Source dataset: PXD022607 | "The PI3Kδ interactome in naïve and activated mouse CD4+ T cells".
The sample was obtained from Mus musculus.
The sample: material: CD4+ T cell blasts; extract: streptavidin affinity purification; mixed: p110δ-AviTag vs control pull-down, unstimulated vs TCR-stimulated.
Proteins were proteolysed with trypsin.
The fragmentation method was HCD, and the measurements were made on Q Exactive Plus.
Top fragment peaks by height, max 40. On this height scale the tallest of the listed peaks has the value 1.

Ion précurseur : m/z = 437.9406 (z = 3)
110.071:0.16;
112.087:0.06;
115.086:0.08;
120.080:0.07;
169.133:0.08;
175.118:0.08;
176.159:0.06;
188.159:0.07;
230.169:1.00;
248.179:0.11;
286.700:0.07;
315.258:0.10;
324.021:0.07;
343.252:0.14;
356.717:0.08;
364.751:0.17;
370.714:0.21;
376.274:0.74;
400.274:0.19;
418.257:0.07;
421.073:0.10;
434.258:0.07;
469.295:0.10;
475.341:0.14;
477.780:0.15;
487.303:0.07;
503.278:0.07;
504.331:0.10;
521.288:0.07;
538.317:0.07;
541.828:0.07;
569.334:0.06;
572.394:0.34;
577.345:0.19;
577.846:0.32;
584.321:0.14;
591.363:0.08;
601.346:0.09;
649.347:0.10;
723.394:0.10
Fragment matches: {"y1 +K[TMT6plex]": 376.27, "y2 +V": 475.34, "y3 +P": 572.39, "y3(2+)": 286.70, "b1 +[TMT6plex]-L": 343.25, "b3 +FS": 577.35, "a1": 315.26, "imm F": 120.08, "tag ion": 230.17}
Possible identities:
- [TMT6plex]-LFSYPVK[TMT6plex] | strong
Modified residues: a TMT 6/10/11-plex tag on the N-terminus and a TMT 6/10/11-plex tag on K7; Formula: C59[13C]8H104N10[15N]2O14; Calculated monoisotopic mass: 1310.8004 Da; Backbone bonds with an ion: 5 of 6; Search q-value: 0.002; From protein: Echinoderm microtubule-associated protein-like 6 (Eml6, Q5SQM0); Protein positions: 1219-1225; Species: Mus musculus; Order taken from the database: F2-S3